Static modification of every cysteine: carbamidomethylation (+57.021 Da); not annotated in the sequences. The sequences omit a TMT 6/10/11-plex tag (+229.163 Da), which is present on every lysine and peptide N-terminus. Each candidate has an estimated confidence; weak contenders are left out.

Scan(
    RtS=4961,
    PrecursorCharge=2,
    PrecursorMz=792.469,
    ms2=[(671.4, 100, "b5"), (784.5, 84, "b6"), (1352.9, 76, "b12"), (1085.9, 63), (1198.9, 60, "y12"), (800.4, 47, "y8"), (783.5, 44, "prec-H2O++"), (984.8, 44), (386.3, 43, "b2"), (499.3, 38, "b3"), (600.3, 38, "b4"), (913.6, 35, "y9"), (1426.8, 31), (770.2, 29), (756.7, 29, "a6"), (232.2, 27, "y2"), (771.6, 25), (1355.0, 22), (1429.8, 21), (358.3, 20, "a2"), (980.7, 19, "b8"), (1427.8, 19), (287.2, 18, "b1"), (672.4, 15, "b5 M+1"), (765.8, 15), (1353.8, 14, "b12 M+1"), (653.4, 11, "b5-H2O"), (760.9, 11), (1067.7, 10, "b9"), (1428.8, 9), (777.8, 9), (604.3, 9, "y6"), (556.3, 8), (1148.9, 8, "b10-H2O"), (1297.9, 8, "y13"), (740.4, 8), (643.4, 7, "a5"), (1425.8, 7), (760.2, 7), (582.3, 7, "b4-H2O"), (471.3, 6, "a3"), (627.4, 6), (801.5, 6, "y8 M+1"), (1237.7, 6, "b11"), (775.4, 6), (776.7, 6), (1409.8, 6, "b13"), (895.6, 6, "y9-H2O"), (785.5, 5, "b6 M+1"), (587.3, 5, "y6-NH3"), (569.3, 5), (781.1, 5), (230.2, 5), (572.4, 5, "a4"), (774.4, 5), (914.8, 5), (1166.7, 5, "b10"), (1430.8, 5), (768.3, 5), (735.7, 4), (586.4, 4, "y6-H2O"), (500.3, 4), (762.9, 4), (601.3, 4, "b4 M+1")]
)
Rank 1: GVLTALPVSVADGR [99%]
Modifications: only the fixed ones
Molecular formula: C67[13C]4H123N18[15N]O21
Backbone bonds with an ion: 12 of 13
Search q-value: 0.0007
Neutral mass: 1582.923 Da
Peptide ends: one end was not made by the enzyme
Order taken from the database: P7-V8

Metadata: The sample comes from Homo sapiens. Recorded for this sample: material: bronchoalveolar lavage fluid supernatant; mixed groups: active TB pretreatment and end of treatment in one TMT set; extract: albumin and IgG depleted, C18 StageTip fractionated peptides; fraction: fraction 6. The digestion used trypsin. Fragmentation: CID; instrument: Orbitrap Fusion Lumos. Expect fragment mass errors of up to 0.5 m/z.